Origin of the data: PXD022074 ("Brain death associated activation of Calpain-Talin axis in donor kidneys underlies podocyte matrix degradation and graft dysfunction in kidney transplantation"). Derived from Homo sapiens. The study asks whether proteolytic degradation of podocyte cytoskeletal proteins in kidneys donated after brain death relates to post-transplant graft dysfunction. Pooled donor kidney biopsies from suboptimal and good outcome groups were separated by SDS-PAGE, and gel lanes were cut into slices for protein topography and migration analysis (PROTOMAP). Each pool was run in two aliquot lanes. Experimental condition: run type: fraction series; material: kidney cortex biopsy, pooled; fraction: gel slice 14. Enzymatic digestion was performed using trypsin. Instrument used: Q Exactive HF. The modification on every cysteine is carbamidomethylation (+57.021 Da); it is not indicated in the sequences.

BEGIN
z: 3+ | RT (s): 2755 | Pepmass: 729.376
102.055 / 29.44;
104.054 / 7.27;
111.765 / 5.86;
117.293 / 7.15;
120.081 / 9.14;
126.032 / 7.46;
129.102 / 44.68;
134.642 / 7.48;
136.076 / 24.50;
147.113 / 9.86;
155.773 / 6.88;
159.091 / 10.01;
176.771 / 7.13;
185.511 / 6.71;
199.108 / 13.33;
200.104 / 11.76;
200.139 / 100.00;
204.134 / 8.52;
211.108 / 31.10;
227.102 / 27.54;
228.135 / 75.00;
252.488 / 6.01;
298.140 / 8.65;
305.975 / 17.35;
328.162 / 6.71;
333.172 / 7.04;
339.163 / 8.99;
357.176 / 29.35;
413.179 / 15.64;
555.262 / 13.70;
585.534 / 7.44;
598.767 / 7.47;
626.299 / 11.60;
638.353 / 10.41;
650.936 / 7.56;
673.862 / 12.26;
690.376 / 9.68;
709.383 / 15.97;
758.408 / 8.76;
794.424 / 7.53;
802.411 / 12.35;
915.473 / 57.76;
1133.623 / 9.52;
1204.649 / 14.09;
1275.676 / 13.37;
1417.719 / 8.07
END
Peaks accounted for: y(1) at 147.113 | y(2) at 204.134 | y(6) at 690.376 | y(10) at 1133.623 | y(11) at 1204.649 | y(12) at 1275.676 | y(12)^2 at 638.353 | y(13)^2 at 673.862 | y(14)^2 at 709.383 | y(15)^2 at 802.411 | y(17)^2 at 915.473 | b(2) at 228.135 | b(3) at 357.176 | y(1)-H2O at 129.102 | b(2)-NH3 at 211.108 | b(3)-H2O at 339.163 | a(2) at 200.139 | internal EP-CO at 199.108 | internal EP at 227.102 | internal PEW at 413.179 | immonium E at 102.055 | immonium W at 159.091
Putative IDs:
  NLEPEWAAAASEVKEQTKGK	firm, 99%
Modifications: none | Elemental formula: C95H152N26O33 | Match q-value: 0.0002 | Protein: Protein disulfide-isomerase A6 (PDIA6, Q15084) | Residues: 195-214 | Precursor neutral mass: 2185.106 Da | Order taken from the database: N1-L2, P4-E5, S11-K14, E15-K18